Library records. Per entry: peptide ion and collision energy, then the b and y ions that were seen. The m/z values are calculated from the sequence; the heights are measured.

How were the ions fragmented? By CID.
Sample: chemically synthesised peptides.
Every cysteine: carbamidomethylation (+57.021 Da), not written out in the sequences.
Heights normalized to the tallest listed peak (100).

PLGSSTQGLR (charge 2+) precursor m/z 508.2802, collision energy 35
(175.119 2) (y1)
(211.144 14) (b2)
(268.166 4) (b3)
(345.224 5) (y3)
(355.198 5) (b4)
(442.230 3) (b5)
(459.754 4) (y9 2+)
(473.283 3) (y4)
(574.331 8) (y5)
(661.363 14) (y6)
(671.336 2) (b7)
(748.395 9) (y7)
(805.416 100) (y8)
(841.441 2) (b9)
(918.500 13) (y9)

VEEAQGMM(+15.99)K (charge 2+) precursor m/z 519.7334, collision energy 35
(147.113 2) (y1)
(229.118 41) (b2)
(241.609 1) (y4 2+)
(294.148 5) (y2)
(358.161 13) (b3)
(405.678 5) (y7 2+)
(425.189 6) (y3)
(429.198 12) (b4)
(470.199 12) (y8 2+)
(482.210 36) (y4)
(557.257 13) (b5)
(610.269 19) (y5)
(614.278 3) (b6)
(681.306 32) (y6)
(745.319 2) (b7)
(810.348 100) (y7)
(892.354 7) (b8)
(939.391 6) (y8)

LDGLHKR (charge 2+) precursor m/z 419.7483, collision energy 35
(175.119 9) (y1)
(229.118 4) (b2)
(277.182 1) (y4 2+)
(286.140 7) (b3)
(303.214 8) (y2)
(305.693 100) (y5 2+)
(363.206 25) (y6 2+)
(399.224 5) (b4)
(440.273 20) (y3)
(536.283 5) (b5)
(553.357 2) (y4)
(610.378 13) (y5)
(664.378 8) (b6)
(725.405 5) (y6)

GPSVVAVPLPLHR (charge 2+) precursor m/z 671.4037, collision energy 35
(341.182 2) (b4)
(366.729 1) (y6 2+)
(440.250 3) (b5)
(501.316 1) (y9 2+)
(511.287 7) (b6)
(522.315 8) (y4)
(610.356 26) (b7)
(635.399 2) (y5)
(642.893 5) (y12 2+)
(732.452 100) (y6)
(820.493 6) (b9)
(831.520 19) (y7)
(902.557 21) (y8)
(1001.625 10) (y9)
(1167.688 2) (b12)

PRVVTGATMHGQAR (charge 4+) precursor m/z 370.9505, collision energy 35
(175.119 1) (y1)
(177.118 2) (b3 2+)
(226.653 14) (b4 2+)
(233.783 2) (y6 3+)
(246.156 2) (y2)
(254.161 12) (b2)
(267.466 3) (y7 3+)
(277.176 22) (b5 2+)
(284.651 8) (y5 2+)
(291.145 2) (y8 3+)
(305.687 4) (b6 2+)
(310.152 2) (y9 3+)
(341.206 4) (b7 2+)
(343.835 28) (y10 3+)
(350.171 14) (y6 2+)
(353.230 18) (b3)
(374.215 2) (y3)
(391.730 4) (b8 2+)
(400.695 32) (y7 2+)
(409.880 2) (y12 3+)
(412.549 2) (b12 3+)
(431.236 17) (y4)
(436.214 22) (y8 2+)
(452.298 30) (b4)
(457.250 12) (b9 2+)
(461.914 6) (y13 3+)
(464.725 100) (y9 2+)
(515.248 66) (y10 2+)
(553.346 7) (b5)
(554.290 2) (b11 2+)
(568.295 5) (y5)
(610.367 3) (b6)
(699.336 1) (y6)

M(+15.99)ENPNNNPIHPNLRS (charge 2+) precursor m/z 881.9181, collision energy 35
(391.128 2) (b3)
(489.278 1) (y4)
(581.310 9) (y10 2+)
(586.331 100) (y5)
(602.224 1) (b5)
(638.331 1) (y11 2+)
(686.858 19) (y12 2+)
(716.267 2) (b6)
(723.390 37) (y6)
(743.879 22) (y13 2+)
(808.400 2) (y14 2+)
(829.397 11) (b14 2+)
(830.310 9) (b7)
(836.474 6) (y7)
(933.526 29) (y8)
(1040.447 8) (b9)
(1047.569 9) (y9)
(1161.612 5) (y10)
(1177.505 54) (b10)
(1275.655 1) (y11)
(1372.708 9) (y12)
(1501.685 1) (b13)

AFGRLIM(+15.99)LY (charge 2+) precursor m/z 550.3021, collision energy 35
(182.081 10) (y1)
(219.113 4) (b2)
(295.165 32) (y2)
(329.705 1) (b6 2+)
(403.223 51) (b7 2+)
(412.739 1) (y6 2+)
(432.235 10) (b4)
(441.249 7) (y7 2+)
(442.201 46) (y3)
(459.765 100) (b8 2+)
(514.784 8) (y8 2+)
(555.285 1) (y4)
(658.404 72) (b6)
(668.369 3) (y5)
(805.439 79) (b7)
(824.470 1) (y6)
(881.491 30) (y7)
(918.523 41) (b8)

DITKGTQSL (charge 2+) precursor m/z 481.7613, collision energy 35
(219.134 21) (y2)
(229.118 32) (b2)
(330.166 9) (b3)
(347.193 5) (y3)
(367.706 2) (y7 2+)
(416.214 11) (b8 2+)
(448.240 1) (y4)
(458.261 11) (b4)
(505.262 10) (y5)
(515.282 1) (b5)
(616.330 8) (b6)
(633.357 11) (y6)
(734.404 100) (y7)
(744.389 31) (b7)
(831.421 16) (b8)